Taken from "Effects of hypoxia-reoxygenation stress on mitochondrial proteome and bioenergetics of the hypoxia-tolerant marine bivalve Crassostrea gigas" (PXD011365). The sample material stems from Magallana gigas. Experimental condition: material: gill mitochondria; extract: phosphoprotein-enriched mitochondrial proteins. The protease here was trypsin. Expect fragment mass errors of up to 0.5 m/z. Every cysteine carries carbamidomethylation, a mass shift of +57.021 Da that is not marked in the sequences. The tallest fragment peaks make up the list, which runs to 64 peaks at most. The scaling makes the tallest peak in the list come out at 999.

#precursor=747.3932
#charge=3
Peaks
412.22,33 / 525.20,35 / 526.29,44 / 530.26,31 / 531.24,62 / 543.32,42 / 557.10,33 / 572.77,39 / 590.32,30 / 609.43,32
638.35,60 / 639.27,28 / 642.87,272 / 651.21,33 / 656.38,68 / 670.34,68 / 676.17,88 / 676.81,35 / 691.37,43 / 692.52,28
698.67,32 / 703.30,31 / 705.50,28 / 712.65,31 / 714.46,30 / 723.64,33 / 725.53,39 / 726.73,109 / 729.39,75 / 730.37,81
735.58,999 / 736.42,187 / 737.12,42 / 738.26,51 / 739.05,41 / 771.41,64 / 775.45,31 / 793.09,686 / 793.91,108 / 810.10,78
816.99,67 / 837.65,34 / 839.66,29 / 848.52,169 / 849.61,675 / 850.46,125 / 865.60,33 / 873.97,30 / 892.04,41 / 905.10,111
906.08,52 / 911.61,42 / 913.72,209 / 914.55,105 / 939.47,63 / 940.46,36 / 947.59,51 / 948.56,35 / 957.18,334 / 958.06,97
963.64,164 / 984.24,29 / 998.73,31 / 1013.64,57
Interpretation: VDLSQLDPNNPELMLQASKK
Estimated confidence: highly likely
Modifications: none
Matched intensity: 47%
Bonds covered: 6 of 19
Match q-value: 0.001
Precursor neutral mass: 2239.158 Da
Residues the ladder does not order: V1-D2, P8-K20
Peak annotations:
* 735.58 = y13^2
* 793.09 = y14^2
* 849.61 = y15^2
* 957.18 = y17^2
* 913.72 = y16^2
* 676.17 = y18^3
* 771.41 = b7